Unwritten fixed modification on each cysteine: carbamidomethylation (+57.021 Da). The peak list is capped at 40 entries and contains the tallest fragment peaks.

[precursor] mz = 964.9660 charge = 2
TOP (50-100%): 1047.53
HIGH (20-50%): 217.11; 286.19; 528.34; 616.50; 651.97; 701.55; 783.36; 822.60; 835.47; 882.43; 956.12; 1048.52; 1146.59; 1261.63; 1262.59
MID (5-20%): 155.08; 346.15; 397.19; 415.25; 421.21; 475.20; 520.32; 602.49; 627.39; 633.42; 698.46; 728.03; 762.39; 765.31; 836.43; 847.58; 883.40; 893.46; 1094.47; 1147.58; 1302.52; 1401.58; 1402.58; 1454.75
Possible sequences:
- TDEEGK[+8.0142]DVPDHAVLEMK[+8.0142] [0.99]
Modified residues: a heavy SILAC label on K6 and a heavy SILAC label on K17 | Formula: C68[13C]12H129N17[15N]4O31S | Calculated mass: 1927.9168 Da | Matched intensity: 90% | Backbone bonds with an ion: 13 of 16 | Neutral mass: 1927.917 Da | Residues the ladder does not order: T1-D2, G5-K6, P9-D10
Ions assigned:
1047.53: y9
1048.52: y9+i
783.36: b7
651.97: b12²⁺
882.43: b8
1261.63: y11
286.19: y2
822.60: b15²⁺
528.34: y4
701.55: b13²⁺
835.47: y7
217.11: b2
616.50: b11²⁺
956.12: prec-H2O²⁺
1146.59: y10
1262.59: y11+i
728.03: y13²⁺
346.15: b3
397.19: y3-H2O
627.39: y5
415.25: y3
155.08: y1
1454.75: y13
765.31: b7-H2O
1147.58: y10+i
1302.52: b12
1094.47: b10
698.46: y6
883.40: b8+i
1401.58: b13
836.43: y7+i
475.20: b4
1402.58: b13+i

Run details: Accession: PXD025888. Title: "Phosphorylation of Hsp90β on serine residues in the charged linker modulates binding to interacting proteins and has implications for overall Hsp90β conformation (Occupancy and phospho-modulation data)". This one is from Homo sapiens. Measurements were performed with Orbitrap Fusion as the instrument. Fragment masses are of low resolution, good to about 0.5 m/z.